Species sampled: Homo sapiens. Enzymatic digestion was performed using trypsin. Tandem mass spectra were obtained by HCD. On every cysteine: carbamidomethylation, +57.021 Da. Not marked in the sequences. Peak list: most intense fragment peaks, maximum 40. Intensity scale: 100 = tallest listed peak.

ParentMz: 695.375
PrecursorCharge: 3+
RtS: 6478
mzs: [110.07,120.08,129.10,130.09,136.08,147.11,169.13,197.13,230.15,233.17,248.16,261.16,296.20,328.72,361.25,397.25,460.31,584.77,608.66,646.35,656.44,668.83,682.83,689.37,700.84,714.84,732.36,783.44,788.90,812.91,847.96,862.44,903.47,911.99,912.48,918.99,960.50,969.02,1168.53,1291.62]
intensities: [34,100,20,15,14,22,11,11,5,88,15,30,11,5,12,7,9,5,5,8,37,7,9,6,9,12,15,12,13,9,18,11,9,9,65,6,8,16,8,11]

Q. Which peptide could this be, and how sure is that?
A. FLEEATRVSQ[Deamidated]EHPVVLTK - secure, 99%

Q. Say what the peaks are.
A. {"110.07": "Imm-H", "120.08": "Imm-F", "129.10": "y1-H2O", "130.09": "y1-NH3", "147.11": "y1", "169.13": "internal PV-CO", "197.13": "internal PV", "230.15": "y2-H2O", "233.17": "a2", "248.16": "y2", "261.16": "b2", "296.20": "internal PVV", "328.72": "y6^2", "361.25": "y3", "397.25": "y7^2", "460.31": "y4", "608.66": "y16^3", "646.35": "y17^3", "656.44": "y6", "689.37": "precursor-H2O^3", "714.84": "b12^2", "783.44": "y14^2", "812.91": "b14^2", "847.96": "y15^2", "862.44": "b15^2", "903.47": "y16-H2O^2", "912.48": "y16^2", "918.99": "b16^2", "960.50": "b17-H2O^2", "969.02": "y17^2", "1291.62": "b11"}